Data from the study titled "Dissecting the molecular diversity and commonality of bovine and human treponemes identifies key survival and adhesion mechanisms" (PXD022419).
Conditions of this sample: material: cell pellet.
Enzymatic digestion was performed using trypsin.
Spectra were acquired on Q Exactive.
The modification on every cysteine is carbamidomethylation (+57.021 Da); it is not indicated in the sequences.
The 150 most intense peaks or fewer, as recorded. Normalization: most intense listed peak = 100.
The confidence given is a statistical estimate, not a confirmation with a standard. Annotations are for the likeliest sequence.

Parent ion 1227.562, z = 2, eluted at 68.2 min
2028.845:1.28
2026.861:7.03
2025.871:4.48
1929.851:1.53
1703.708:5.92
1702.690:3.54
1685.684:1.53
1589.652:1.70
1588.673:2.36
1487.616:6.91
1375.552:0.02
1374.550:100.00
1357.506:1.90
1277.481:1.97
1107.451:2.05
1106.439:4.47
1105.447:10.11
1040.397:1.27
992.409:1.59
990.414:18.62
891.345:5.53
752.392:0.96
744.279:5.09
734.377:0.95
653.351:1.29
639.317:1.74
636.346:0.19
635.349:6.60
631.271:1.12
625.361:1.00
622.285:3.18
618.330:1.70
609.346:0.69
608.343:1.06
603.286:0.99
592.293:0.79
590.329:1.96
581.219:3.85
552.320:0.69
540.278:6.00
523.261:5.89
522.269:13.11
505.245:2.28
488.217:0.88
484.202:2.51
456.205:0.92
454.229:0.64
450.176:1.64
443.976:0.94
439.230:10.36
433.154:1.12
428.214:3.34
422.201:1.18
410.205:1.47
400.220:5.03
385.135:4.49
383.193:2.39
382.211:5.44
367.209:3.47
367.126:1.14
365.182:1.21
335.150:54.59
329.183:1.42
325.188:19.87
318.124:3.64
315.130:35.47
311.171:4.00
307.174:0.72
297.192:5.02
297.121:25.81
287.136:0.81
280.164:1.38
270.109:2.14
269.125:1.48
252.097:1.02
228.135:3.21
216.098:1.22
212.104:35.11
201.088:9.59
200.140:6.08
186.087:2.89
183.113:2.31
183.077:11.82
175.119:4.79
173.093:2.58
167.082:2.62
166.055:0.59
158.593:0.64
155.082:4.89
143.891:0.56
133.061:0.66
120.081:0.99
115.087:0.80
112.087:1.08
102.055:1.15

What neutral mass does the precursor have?
2453.109 Da, found by subtracting 1.00728 from the m/z and multiplying the difference by 2.

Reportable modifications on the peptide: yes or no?
No modification to report.

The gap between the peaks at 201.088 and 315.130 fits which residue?
With a residue mass of 114.043, asparagine (N) matches the gap of 114.042.

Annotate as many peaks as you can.
1374.550 [y11] | 335.150 [y2] | 315.130 [b3] | 212.104 [int PN] | 297.121 [b3-H2O] | 325.188 [int NIP] | 990.414 [y7] | 183.077 [b2-H2O] | 439.230 [int NIPN] | 1105.447 [y8] | 201.088 [b2] | 2026.861 [y17] | 1487.616 [y12] | 200.140 [int NI-CO] | 540.278 [int PNINT] | 891.345 [y6] | 744.279 [y5] | 400.220 [a4] | 155.082 [int PG] | 175.119 [y1] | 385.135 [int PGDD] | 311.171 [int INT-H2O] | 581.219 [y4] | 318.124 [y2-NH3] | 1702.690 [y14] | 428.214 [b4] | 228.135 [int NI] | 622.285 [b6-NH3] | 186.087 [int AN] | 173.093 [a2] | 484.202 [int PGDDV] | 383.193 [int IPGD] | 1588.673 [y13] | 270.109 [int PGD] | 1277.481 [y10] | 1357.506 [y11-NH3] | 639.317 [b6] | 450.176 [y3] | 1685.684 [y14-NH3] | 1929.851 [y16] | 410.205 [b4-H2O] | 329.183 [int INT] | 216.098 [int NT] | 102.055 [a1] | 631.271 [int PGDDVF] | 433.154 [y3-NH3] | 112.087 [immonium R-NH3] | 120.081 [immonium F] | 752.392 [b7] | 734.377 [b7-H2O] | 287.136 [a3] | 1375.552 [y11 M+1]

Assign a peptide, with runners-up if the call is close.
EANIPNINTIPGDDVFYMDCR
Posterior probability: 99%

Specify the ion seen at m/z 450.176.
The m/z 450.176 peak is y3, meaning the last 3 residues (DCR), charge 1+.

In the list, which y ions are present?
y1, y2, y3, y4, y5, y6, y7, y8, y10, y11, y12, y13, y14, y16 and y17.

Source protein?
ArgE/DapE family peptidase (HMPREF9195_02074, A0AA87TE75, Treponema medium), residues 267 to 287.